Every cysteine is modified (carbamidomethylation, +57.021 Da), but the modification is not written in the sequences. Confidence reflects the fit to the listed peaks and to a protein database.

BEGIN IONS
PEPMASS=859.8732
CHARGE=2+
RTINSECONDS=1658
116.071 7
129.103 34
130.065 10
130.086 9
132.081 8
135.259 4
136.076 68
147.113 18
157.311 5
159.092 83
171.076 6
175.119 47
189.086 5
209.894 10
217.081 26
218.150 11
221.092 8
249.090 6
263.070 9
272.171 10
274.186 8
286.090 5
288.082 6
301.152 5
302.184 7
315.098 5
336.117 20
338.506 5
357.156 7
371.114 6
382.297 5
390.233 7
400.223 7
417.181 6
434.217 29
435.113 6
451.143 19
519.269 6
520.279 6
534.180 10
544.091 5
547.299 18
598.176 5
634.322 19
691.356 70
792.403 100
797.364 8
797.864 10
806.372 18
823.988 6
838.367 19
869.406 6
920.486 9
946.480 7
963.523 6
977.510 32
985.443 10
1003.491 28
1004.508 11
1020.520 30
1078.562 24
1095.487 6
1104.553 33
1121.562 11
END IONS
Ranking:
* YGDDM[Oxidation]TGK[Carbamyl]TGSLCVR (90%)
Calculated mass: 1717.7400 Da | Mass error: -4.7 ppm | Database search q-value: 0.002 | Order not shown by the fragments: Y1-G2
Interpreted peaks: y7 (792.403), y6 (691.356), Y immonium (136.076), y1 (175.119), y10-NH3 (1104.553), y9 (1020.520), y3 (434.217), y9-NH3 (1003.491), b3 (336.117), b4 (451.143), y5 (634.322), y4 (547.299), y10 (1121.562), b5-CH4SO (534.180), internal-DM[Oxidation] (263.070), y2 (274.186), b2 (221.092), y8-NH3 (946.480), internal-M[Oxidation]T (249.090), internal-GDD (288.082), y8 (963.523), y3-NH3 (417.181), internal-GDDM[Oxidation] (435.113), b5 (598.176)

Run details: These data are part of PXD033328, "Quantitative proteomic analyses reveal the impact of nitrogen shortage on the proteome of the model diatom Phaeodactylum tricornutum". Organism: Phaeodactylum tricornutum. The sample: strain: Pt1 CCMP2561; material: cells; time: 7 days. Proteolysis: trypsin. Fragmentation was carried out by HCD, with Q Exactive HF as the instrument.